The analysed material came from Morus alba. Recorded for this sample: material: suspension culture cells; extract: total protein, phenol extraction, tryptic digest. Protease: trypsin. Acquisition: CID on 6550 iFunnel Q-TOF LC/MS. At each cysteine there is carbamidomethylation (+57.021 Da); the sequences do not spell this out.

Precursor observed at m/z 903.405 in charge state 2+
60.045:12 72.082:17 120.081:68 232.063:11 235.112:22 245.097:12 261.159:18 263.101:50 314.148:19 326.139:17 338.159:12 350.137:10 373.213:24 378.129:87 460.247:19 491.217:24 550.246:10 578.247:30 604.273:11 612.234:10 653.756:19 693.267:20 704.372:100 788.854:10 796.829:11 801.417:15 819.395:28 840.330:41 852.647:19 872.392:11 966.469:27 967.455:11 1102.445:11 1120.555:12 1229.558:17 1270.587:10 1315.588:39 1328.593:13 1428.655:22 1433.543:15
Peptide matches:
1) DDFLSDFFDPFSPTR	0.98
PTMs: none | Molecular formula: C84H112N18O27 | Calculated mass: 1804.7944 Da | Bonds covered: 9 of 14 | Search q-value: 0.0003 | Precursor neutral mass: 1804.795 Da
Annotated peaks: 704.37 = y6; 378.13 = b3; 120.08 = Imm-F; 263.10 = internal DF; 840.33 = b7; 1315.59 = y11; 578.25 = b5; 819.40 = y7; 966.47 = y8; 491.22 = b4; 373.21 = y3; 1428.66 = y12; 693.27 = b6; 460.25 = y4; 261.16 = internal FL; 60.05 = Imm-S; 1102.45 = b9; 350.14 = a3; 550.25 = a5